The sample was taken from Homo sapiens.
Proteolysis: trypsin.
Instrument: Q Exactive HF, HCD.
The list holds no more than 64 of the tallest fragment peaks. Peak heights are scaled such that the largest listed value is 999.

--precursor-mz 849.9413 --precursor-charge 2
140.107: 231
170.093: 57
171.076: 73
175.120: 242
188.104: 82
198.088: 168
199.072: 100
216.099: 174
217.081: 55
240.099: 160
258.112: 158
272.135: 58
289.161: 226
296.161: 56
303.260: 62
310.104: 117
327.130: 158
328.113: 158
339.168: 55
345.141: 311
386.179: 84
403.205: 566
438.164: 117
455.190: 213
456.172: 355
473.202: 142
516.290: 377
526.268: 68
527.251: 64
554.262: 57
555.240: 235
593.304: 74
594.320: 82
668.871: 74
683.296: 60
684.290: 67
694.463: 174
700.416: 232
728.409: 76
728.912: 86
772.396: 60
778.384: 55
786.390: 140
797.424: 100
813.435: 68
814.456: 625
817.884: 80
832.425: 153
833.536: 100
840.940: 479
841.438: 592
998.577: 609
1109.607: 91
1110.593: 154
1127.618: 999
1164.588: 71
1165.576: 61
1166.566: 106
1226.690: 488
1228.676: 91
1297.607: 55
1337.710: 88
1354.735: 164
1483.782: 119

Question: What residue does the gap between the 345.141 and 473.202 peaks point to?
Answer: Gap of 128.061 observed, consistent with residue mass 128.059 for glutamine (Q).

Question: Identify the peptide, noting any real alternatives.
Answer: QSEQVEK(prop)NK(prop)INNR (confidence 0.90)

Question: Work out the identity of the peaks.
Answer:
y1 175.120
a2 188.104
b2-H2O 198.088
b2-NH3 199.072
b2 216.099
int(SE) 217.081
y2-NH3 272.135
y2 289.161
b3-H2O 327.130
b3-NH3 328.113
b3 345.141
y3-NH3 386.179
y3 403.205
b4-H2O 455.190
b4-NH3 456.172
b4 473.202
y4 516.290
b5-H2O 554.262
b5-NH3 555.240
y10-H2O²⁺ 668.871
b6-H2O 683.296
b6-NH3 684.290
y5 700.416
y6-NH3 797.424
y6 814.456
precursor-H2O²⁺ 840.940
precursor-NH3²⁺ 841.438
y7 998.577
y8-H2O 1109.607
y8-NH3 1110.593
y8 1127.618
b9-NH3 1166.566
y9 1226.690
y10-NH3 1337.710
y11 1483.782